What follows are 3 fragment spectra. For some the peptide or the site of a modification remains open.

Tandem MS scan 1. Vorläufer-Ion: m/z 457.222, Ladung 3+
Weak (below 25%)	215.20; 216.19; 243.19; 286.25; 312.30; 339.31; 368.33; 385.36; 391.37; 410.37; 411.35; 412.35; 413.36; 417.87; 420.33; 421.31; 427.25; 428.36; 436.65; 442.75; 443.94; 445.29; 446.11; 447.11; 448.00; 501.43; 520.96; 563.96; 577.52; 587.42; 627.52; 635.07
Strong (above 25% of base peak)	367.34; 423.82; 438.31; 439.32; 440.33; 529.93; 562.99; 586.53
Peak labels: no assignments
Call: unassigned

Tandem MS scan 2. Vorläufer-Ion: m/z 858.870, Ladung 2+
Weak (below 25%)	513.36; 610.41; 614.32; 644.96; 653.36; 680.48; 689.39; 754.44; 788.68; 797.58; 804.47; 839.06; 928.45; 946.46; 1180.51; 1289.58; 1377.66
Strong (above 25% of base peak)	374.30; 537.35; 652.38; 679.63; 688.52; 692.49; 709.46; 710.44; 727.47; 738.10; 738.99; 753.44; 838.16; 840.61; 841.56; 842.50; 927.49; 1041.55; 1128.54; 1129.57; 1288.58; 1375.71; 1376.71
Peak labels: 374.30 (y3+), 537.35 (y4+), 652.38 (y5+), 753.44 (y6+), 1288.58 (y10+), 644.96 (y10++), 1375.71 (y11+), 688.52 (y11++), 738.10 (y12++), 804.47 (b7+), 1180.51 (b10+), 946.46 (b8-H2O+), 653.36 (y5+ isotope), 754.44 (y6+ isotope), 1289.58 (y10+ isotope), 1376.71 (y11+ isotope)
Call: ELVSC[+71.0371]SNC[+57.0215]TDYQAR (medium)

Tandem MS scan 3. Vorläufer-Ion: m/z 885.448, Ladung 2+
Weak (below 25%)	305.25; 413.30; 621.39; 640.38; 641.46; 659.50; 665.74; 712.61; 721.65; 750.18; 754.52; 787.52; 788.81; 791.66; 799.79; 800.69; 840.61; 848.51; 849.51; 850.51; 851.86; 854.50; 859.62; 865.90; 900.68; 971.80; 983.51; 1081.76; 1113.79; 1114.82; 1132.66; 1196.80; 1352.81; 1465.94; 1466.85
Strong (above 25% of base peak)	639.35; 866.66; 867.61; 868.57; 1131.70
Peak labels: 305.25 (y3+), 659.50 (y6+), 787.52 (y7+), 900.68 (y8+), 971.80 (y9+), 1131.70 (y10+), 721.65 (y13++), 750.18 (y14++), 639.35 (b6+), 983.51 (b9+), 1352.81 (b12+), 1465.94 (b13+), 1113.79 (y10-H2O+), 712.61 (y13-H2O++), 621.39 (b6-H2O+), 640.38 (b6+ isotope), 1132.66 (y10+ isotope), 1466.85 (b13+ isotope)
Call: [+27.9949]-DQGPNVC[+57.0215]ALQQILGTK (fairly high)
Molecular formula: C74H124N22O26S | Backbone bonds with an ion: 9 of 15 | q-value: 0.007 | Protein's organism: Homo sapiens

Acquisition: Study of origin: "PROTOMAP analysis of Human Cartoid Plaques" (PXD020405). The sample derives from Homo sapiens. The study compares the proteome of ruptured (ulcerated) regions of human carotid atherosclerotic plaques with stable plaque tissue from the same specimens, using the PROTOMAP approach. 100 µg protein extract separated on 10% SDS-PAGE; each lane cut into 22 bands, in-gel trypsin digestion; label-free LC-MS/MS on LTQ or LTQ Orbitrap Velos. The digest was prepared with trypsin. Fragmentation = CID. Fragments were measured at unit resolution, so match them within 0.5 m/z.